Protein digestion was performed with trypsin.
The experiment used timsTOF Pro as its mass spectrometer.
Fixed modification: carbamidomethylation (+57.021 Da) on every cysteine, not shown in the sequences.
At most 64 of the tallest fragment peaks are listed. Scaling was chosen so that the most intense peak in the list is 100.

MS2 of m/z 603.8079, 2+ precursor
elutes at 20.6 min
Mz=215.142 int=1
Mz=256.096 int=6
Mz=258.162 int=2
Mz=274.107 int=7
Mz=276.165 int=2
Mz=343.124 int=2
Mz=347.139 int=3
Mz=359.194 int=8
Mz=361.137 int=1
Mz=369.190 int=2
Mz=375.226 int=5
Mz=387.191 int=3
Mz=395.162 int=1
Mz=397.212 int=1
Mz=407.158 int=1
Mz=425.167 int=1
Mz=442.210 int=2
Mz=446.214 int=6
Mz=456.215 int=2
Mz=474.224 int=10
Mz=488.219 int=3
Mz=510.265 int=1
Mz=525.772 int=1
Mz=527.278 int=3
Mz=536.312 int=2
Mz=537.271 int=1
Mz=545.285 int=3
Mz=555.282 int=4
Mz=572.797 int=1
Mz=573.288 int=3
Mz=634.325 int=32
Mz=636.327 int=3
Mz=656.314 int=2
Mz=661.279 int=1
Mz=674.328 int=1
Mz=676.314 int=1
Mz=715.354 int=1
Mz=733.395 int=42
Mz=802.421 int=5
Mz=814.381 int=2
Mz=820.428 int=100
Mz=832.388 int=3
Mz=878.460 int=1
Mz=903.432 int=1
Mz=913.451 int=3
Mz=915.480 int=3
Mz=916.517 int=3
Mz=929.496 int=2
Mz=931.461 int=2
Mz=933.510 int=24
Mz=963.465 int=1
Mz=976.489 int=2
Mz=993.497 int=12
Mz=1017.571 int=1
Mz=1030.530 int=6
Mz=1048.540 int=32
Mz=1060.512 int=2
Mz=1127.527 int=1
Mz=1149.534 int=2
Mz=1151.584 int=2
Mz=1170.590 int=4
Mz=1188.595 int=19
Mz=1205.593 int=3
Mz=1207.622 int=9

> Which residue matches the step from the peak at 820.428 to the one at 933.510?
The observed gap, 113.082, agrees with the residue mass of leucine or isoleucine (L/I), 113.084.

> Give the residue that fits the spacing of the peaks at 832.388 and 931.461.
The residue matching the gap of 99.073 is valine (V), residue mass 99.068.

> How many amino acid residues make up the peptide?
It contains 11 residues.

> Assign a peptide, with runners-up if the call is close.
1. GTDLSVCVVEK (confidence 99%)

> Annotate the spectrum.
y3+ (375.226); y5+ (634.325); y6+ (733.395); y7+ (820.428); y8+ (933.510); y9+ (1048.540); b3+ (274.107); b4+ (387.191); b5+ (474.224); b6+ (573.288); b8+ (832.388); b9+ (931.461); b10+ (1060.512); y7-H2O+ (802.421); y9-H2O+ (1030.530); b3-H2O+ (256.096); b5-H2O+ (456.215); b6-H2O+ (555.282); b8-H2O+ (814.381); b9-H2O+ (913.451); a4+ (359.194); internal SVC (347.139); internal CVVE (488.219)

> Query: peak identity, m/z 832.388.
The signal at m/z 832.388 corresponds to b8+, namely the first 8 residues (GTDLSVCV), charge 1+.

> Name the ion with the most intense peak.
The ion y7+ gives the peak at m/z 820.428; it corresponds to the last 7 residues (SVCVVEK), charge 1+.

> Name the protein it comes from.
Electron transfer flavoprotein-ubiquinone oxidoreductase (L914_13662, W2IK50), residues 75 to 85; number of other genes with the same peptide: 2.

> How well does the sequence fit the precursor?
The mass error is +4.2 ppm, as the calculated m/z is 603.8054.